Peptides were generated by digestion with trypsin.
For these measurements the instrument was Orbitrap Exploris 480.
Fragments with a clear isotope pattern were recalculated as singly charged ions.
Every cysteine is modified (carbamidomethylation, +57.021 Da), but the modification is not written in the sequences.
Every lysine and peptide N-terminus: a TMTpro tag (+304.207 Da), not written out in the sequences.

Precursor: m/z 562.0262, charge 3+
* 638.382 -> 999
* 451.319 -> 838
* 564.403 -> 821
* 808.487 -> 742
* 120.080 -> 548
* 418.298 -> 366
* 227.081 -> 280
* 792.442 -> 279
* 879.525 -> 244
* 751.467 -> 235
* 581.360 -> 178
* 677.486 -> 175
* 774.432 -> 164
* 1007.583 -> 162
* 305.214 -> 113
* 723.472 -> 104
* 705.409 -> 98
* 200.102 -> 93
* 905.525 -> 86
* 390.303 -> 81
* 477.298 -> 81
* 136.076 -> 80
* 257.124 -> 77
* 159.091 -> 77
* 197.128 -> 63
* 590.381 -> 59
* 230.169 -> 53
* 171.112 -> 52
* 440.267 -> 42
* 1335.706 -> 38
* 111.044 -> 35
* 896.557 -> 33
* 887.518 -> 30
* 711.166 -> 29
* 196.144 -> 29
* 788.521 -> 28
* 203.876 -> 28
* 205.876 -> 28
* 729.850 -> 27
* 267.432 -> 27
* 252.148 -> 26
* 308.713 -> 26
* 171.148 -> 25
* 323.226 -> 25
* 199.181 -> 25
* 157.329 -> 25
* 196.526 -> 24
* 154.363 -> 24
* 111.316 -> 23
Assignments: b_3+ at 638.38, y_1+ at 451.32, y_2+ at 564.40, b_5+ at 808.49, b_1+ at 418.30, b_6+ at 879.53, b_4+ at 751.47, b_2+ at 581.36, y_3+ at 677.49, b_7+ at 1007.58, whole tag at 305.21, a_4+ at 723.47, int(AQ) at 200.10, a_1+ at 390.30, immonium Y at 136.08, int(GAQ) at 257.12, int(GI) at 171.11, y_4-NH3+ at 788.52
Interpretation: IYGIGAQILK - secure, 99%
Molecular formula: C67[13C]14H136N14[15N]4O19 | Precursor error: -0.7 ppm | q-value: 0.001 | Precursor neutral mass: 1683.057 Da